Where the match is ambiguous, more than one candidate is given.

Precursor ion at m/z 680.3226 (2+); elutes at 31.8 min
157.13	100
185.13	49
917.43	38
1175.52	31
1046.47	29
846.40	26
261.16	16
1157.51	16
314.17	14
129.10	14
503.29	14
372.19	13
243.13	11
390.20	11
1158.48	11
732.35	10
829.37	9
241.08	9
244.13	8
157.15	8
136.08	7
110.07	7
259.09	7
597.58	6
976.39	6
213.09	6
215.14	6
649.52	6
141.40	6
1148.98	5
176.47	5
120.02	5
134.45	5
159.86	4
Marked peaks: y2 261.16, y3 390.20, y4 503.29, y6 732.35, y7 846.40, y8 917.43, y9 1046.47, y10 1175.52, b2 185.13, b3 314.17, y1-H2O 129.10, y3-H2O 372.19, y7-NH3 829.37, y10-H2O 1157.51, a2 157.13, internal LE-CO 215.14, internal EE-H2O 241.08, internal LE 243.13, internal EE 259.09
Putative IDs: {"ALEEANNDLENK": "confident"}
PTMs: none | Calculated mass: 1358.6314 Da | Matched intensity: 82% | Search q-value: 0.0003 | Specificity: one end was not made by the enzyme | Order taken from the database: A1-L2, N7-D8, N11-K12

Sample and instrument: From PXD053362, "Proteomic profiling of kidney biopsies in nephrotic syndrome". Sample source (organism): Homo sapiens. Conditions of this sample: material: laser-microdissected kidney biopsy tissue (FFPE); clinical group: idiopathic nephrotic syndrome. The digestion used trypsin. Mass spectrometer: Orbitrap Exploris 480. Fragmentation method: HCD.